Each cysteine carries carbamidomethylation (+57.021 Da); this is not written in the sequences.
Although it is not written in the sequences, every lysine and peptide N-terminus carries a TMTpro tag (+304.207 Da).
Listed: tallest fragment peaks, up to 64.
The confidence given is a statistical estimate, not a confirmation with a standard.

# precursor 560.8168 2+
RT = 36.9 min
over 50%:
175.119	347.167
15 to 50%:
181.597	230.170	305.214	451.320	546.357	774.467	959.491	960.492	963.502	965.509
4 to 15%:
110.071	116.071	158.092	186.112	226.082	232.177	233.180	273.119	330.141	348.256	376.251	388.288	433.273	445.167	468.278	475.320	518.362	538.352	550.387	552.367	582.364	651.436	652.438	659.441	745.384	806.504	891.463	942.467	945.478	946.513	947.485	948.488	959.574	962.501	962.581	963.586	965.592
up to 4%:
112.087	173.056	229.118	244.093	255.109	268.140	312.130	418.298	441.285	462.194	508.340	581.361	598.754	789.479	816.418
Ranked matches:
1. AGLLDGDR - almost certain
Mass error: -1.6 ppm; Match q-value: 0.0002; Source protein: Na(+)/H(+) exchange regulatory cofactor NHE-RF3 (Pdzk1, Q9JIL4); Position in protein: 47-54
Assigned peaks: {"y1+": 175.119, "y3+": 347.167, "y4+": 462.194, "y7+": 745.384, "b1+": 376.251, "b2+": 433.273, "b3+": 546.357, "b4+": 659.441, "b5+": 774.467, "b7+": 946.513, "y1-NH3+": 158.092, "y2-NH3+": 273.119, "y3-NH3+": 330.141, "y4-NH3+": 445.167, "a1+": 348.256, "a3+": 518.362, "R-NH3 immonium": 112.087, "cleaved tag": 305.214}

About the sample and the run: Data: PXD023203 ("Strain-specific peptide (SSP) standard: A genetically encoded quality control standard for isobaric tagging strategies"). Sampled organism(s): Mus musculus. Sample details: material: liver; mixed channels: liver from 8 mouse strains (129S1/SvImJ, A/J, C57BL/6J, CAST/EiJ, NOD/ShiLtJ, NZO/HlLtJ, PWK/PhJ, WSB/EiJ). The protease here was trypsin. Mass spectrometer: Orbitrap Eclipse. Fragmentation method: HCD.